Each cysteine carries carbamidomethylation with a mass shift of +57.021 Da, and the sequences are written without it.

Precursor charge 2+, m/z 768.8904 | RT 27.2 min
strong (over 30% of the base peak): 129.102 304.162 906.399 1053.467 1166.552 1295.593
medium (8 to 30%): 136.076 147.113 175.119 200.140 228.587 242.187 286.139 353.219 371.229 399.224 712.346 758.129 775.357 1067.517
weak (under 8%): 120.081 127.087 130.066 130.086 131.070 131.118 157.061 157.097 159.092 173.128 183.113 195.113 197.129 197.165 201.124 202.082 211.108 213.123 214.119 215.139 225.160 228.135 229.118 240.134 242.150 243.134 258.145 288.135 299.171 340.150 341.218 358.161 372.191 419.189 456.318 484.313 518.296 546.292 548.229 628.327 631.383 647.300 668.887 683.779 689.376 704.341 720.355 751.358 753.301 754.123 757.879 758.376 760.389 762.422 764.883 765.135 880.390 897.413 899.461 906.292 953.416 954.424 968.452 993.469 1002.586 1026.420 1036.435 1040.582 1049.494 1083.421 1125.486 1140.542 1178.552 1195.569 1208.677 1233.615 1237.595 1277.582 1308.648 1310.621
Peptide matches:
1. LKEIFMQVEDER: confident, 99%
PTMs: none; Elemental formula: C67H109N17O22S; Precursor mass error: +0.6 ppm; Share of listed intensity explained: 53%; Backbone bonds with an ion: 11 of 11; Protein: Myosin-10 (MYH10, P35580); Location: 1851-1862
Matched peaks:
175.119 → y1+
304.162 → y2+
419.189 → y3+
548.229 → y4+
647.300 → y5+
775.357 → y6+
906.399 → y7+
1053.467 → y8+
1166.552 → y9+
1295.593 → y10+
712.346 → y11++
242.187 → b2+
371.229 → b3+
484.313 → b4+
631.383 → b5+
762.422 → b6+
1233.615 → b10+
1036.435 → y8-NH3+
1277.582 → y10-H2O+
225.160 → b2-NH3+
353.219 → b3-H2O+
456.318 → a4+
200.140 → int(QV-CO)
201.124 → int(VE-CO)
211.108 → int(VE-H2O)
215.139 → int(EI-CO)
228.135 → int(QV)
229.118 → int(VE)
240.134 → int(KE-H2O)
243.134 → int(EI)
258.145 → int(KE)
518.296 → int(KEIF)
120.081 → immonium F

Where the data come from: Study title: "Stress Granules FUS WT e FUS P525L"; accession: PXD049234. Species sampled: Homo sapiens. The digest was prepared with trypsin. Acquisition details: instrument Orbitrap Exploris 480, fragmentation HCD.